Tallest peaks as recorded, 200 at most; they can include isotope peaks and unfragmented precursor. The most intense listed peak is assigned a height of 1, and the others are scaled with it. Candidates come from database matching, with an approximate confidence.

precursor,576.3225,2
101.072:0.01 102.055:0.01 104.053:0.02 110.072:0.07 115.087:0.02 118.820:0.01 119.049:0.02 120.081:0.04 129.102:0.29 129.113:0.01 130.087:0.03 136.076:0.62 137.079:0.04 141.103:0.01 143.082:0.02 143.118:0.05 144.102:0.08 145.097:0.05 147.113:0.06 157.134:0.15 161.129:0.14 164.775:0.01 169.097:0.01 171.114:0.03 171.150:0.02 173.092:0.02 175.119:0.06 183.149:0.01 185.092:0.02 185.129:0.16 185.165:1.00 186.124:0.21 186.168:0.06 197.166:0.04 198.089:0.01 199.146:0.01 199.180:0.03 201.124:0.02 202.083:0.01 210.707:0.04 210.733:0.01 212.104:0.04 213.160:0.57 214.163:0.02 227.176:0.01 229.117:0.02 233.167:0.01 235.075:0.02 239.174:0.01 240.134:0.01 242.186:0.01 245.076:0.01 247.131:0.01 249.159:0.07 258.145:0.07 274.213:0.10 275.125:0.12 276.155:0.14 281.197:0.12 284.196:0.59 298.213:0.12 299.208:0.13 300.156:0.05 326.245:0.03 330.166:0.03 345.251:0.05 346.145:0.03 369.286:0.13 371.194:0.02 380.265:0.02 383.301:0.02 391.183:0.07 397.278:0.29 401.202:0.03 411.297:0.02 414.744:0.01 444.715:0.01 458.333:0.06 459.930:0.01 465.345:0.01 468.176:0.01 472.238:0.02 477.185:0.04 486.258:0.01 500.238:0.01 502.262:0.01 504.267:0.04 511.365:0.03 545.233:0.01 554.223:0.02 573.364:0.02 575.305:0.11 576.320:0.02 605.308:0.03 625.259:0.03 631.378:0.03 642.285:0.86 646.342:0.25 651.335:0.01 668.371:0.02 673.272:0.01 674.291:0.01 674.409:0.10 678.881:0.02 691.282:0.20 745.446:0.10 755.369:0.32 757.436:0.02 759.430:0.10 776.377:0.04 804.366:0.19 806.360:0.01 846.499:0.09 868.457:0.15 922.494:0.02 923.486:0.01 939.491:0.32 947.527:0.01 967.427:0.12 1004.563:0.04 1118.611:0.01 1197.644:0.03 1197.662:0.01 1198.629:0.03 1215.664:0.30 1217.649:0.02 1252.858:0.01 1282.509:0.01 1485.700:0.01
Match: VLAIIPSN(-17.03)GER, possible, 40%
Fragment assignments: imm(E) at 102.06; imm(R) at 129.11; LA-CO internal at 157.13; y1 at 175.12; PS internal at 185.09; LA internal at 185.13; a2 at 185.17; a2 isotope at 186.17; II-CO internal at 199.18; b2 at 213.16; b2 isotope at 214.16; II internal at 227.18; b3 at 284.20; LAI internal at 298.21; a4 at 369.29; b4 at 397.28; LAII internal at 411.30; PSN(-17.03)GE internal at 468.18; y5 at 545.23; y6-NH3 at 625.26; y6 at 642.29; y7 at 755.37; y8 at 868.46; y9 at 939.49

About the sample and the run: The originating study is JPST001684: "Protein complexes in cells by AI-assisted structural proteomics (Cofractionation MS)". Species: Bacillus subtilis subsp. subtilis str. 168. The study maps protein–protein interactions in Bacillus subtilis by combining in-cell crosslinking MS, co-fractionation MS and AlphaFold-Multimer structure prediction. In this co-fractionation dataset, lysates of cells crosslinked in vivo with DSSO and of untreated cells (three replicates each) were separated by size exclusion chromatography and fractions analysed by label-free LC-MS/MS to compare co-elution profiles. Recorded for this sample: strain: 168. Peptides were produced with trypsin as the protease. Data were collected on Q Exactive.